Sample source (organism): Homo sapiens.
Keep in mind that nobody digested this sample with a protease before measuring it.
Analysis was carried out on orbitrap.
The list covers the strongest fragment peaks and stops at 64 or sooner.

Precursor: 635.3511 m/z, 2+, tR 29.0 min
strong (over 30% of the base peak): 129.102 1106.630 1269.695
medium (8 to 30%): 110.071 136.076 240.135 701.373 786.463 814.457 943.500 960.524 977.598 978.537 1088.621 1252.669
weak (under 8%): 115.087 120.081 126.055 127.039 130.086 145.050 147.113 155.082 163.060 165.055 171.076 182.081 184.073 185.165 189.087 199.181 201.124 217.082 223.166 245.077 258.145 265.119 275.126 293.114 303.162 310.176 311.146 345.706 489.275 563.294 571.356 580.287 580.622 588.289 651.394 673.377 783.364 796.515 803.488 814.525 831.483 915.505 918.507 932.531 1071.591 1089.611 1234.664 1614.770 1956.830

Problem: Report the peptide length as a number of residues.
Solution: Its length is 9 residues.

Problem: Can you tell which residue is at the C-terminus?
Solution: Y, tyrosine.

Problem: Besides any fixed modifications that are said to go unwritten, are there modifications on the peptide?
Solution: None to report.

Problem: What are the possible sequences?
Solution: YERRLIEKY
Conf.: almost certain, 99%

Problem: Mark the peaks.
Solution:
182.081,y1
310.176,y2
977.598,y7
1106.630,y8
293.114,b2
303.162,b4++
831.483,b6
960.524,b7
1088.621,b8
1089.611,y8-NH3
588.289,b4-NH3
701.373,b5-NH3
814.457,b6-NH3
943.500,b7-NH3
1071.591,b8-NH3
265.119,a2
803.488,a6
932.531,a7
1269.695,precursor
136.076,immonium Y